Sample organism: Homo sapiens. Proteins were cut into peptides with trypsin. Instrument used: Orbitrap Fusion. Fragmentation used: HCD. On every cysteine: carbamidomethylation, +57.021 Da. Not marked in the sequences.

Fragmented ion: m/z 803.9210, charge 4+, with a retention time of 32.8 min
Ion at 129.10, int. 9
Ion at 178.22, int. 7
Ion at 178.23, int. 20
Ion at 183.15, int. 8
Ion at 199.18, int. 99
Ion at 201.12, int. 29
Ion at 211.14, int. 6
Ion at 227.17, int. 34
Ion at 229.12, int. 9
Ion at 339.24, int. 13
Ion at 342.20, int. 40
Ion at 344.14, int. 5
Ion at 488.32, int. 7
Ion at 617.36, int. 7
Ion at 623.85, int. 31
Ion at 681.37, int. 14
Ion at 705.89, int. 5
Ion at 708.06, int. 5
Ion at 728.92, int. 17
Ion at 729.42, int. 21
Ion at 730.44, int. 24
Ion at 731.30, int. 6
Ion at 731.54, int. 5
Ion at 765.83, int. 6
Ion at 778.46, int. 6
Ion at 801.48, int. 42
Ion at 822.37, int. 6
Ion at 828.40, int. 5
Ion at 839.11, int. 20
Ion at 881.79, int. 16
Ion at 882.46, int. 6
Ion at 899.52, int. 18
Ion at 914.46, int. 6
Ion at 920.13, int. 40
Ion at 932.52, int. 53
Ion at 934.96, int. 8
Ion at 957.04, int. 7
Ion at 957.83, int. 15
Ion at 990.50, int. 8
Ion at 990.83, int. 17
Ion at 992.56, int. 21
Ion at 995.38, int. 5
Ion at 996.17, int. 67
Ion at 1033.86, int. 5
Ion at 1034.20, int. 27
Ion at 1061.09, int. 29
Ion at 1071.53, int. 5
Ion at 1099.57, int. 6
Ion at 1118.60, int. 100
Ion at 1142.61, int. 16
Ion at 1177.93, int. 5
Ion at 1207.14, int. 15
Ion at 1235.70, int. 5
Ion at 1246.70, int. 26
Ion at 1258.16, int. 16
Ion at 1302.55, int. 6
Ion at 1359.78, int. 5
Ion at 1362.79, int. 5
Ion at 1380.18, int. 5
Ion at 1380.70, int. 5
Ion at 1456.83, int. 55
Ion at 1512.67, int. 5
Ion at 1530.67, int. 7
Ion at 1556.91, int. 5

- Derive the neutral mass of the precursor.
  A neutral mass of 3211.655 Da follows from (m/z − 1.00728) × 4.

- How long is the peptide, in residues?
  The peptide is 28 residues long.

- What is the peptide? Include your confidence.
  LLDIDETEYHADGGKVPIKWMALESILR
Estimated probability: 99%

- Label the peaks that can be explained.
  488.32 → y4
617.36 → y5
730.44 → y6
801.48 → y7
932.52 → y8
1118.60 → y9
1246.70 → y10
623.85 → y10++
1359.78 → y11
1456.83 → y12
728.92 → y12++
778.46 → y13++
899.52 → y16++
957.04 → y17++
992.56 → y18++
1061.09 → y19++
1142.61 → y20++
1207.14 → y21++
881.79 → y23+++
920.13 → y24+++
957.83 → y25+++
996.17 → y26+++
1033.86 → y27+++
227.17 → b2
342.20 → b3
199.18 → a2
183.15 → int PI-CO
201.12 → int SI
211.14 → int PI
229.12 → int LD
339.24 → int PIK
344.14 → int DID
729.42 → y12++ isotope

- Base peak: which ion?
  m/z 1118.60, ion y9, the last 9 residues (WMALESILR), charge 1+.

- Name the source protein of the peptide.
  Receptor tyrosine-protein kinase erbB-2 (ERBB2, P04626), residues 869 to 896.